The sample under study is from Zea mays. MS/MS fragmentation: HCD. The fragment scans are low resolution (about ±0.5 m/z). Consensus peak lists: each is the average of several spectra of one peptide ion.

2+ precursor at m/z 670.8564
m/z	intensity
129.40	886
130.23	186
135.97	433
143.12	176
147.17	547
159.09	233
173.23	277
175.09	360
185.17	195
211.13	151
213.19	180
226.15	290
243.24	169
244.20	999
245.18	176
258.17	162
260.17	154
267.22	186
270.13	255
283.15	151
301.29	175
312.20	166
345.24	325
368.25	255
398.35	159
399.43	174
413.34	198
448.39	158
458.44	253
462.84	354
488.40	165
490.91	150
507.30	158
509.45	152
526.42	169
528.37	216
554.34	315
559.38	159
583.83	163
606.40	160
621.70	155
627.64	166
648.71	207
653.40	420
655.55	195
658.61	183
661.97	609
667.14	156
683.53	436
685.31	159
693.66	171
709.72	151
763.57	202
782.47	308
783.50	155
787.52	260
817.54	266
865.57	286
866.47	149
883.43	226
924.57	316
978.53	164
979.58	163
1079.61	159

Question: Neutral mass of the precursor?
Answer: Applying (m/z − 1.00728) × 2 yields 1339.698 Da.

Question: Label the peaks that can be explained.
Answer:
  147.17 y1+ or a2+
  175.09 b2+
  226.15 y2-H2O+
  244.20 y2+
  260.17 a3+
  270.13 b3-H2O+
  345.24 y3+
  458.44 y4+
  462.84 y8++
  526.42 a5+
  554.34 b5+
  559.38 y5+
  627.64 y11++
  658.61 y6+
  661.97 precursor-H2O++
  782.47 b7+
  783.50 b7+ M+1
  787.52 y7+
  883.43 b8+
  924.57 y8+
  978.53 b9-H2O+
  1079.61 b10-H2O+

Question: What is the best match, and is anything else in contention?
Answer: SSLEHEVTITPK
Match confidence: 0.99